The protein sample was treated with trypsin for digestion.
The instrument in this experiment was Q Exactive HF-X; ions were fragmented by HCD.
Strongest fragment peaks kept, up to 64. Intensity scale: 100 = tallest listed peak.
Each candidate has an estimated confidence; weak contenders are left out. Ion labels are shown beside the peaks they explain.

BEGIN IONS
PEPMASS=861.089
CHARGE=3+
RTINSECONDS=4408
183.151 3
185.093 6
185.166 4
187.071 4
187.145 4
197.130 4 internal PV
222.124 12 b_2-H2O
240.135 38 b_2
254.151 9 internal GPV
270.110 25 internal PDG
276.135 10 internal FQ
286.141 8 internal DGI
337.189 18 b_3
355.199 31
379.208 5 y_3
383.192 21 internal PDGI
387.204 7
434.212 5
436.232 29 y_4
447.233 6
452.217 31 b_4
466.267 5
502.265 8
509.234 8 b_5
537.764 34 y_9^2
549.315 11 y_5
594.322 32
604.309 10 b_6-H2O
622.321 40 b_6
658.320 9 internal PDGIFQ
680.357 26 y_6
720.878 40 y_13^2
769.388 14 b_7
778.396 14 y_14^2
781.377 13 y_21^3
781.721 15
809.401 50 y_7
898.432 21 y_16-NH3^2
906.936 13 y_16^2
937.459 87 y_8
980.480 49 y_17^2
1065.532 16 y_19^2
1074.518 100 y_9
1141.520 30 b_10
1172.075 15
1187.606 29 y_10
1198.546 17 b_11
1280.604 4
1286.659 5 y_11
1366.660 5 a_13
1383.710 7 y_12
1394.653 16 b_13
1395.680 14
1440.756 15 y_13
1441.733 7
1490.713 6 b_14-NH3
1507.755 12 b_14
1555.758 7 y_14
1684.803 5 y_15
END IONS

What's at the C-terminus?
R, that is, arginine.

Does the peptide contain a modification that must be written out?
Yes: cyclisation to pyroglutamate on the N-terminus.

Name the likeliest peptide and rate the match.
1) (-17.03)-QKPDGIFQEDGPVIHQEMIGGFR [99%]